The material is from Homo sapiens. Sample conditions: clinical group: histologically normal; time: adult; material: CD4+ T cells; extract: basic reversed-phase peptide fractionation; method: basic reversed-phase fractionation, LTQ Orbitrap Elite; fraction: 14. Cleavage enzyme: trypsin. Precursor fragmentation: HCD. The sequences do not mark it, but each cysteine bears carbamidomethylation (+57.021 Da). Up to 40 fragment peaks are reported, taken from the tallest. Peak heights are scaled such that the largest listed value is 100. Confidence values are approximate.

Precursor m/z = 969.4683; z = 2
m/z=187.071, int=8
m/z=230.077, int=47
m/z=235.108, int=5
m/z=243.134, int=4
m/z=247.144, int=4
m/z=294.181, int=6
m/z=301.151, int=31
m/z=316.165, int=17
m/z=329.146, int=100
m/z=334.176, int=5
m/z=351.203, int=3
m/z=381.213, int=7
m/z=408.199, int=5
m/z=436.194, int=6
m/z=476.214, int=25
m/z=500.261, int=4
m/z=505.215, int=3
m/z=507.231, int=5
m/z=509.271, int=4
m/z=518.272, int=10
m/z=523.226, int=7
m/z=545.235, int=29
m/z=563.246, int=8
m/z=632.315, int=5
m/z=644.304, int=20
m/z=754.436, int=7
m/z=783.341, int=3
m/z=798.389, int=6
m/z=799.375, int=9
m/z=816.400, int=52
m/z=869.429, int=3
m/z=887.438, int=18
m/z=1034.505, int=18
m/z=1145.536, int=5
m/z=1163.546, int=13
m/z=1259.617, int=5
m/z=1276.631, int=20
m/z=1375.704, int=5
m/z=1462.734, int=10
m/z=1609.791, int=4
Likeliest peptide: (carb)-GEVFSVLEFAPSNHSFK (confidence 0.90)
PTMs: carbamylation on the N-terminus
Monoisotopic mass: 1936.9319 Da
Precursor error: -5.1 ppm
Backbone bonds with an ion: 13 of 16
Species: Homo sapiens
Stretches of unproven order: G1-E2, P11-S12, F16-K17
Peak labels: 294.18 = y2 | 381.21 = y3 | 518.27 = y4 | 632.32 = y5 | 816.40 = y7 | 887.44 = y8 | 1034.51 = y9 | 1163.55 = y10 | 1276.63 = y11 | 1375.70 = y12 | 1462.73 = y13 | 1609.79 = y14 | 230.08 = b2 | 329.15 = b3 | 476.21 = b4 | 563.25 = b5 | 500.26 = y4-H2O | 798.39 = y7-H2O | 799.38 = y7-NH3 | 869.43 = y8-H2O | 1145.54 = y10-H2O | 545.24 = b5-H2O | 644.30 = b6-H2O | 301.15 = a3 | 235.11 = int(FS) | 243.13 = int(LE) | 247.14 = int(VF) | 316.17 = int(FAP) | 334.18 = int(VFS) | 436.19 = int(PSNH) | 523.23 = int(PSNHS)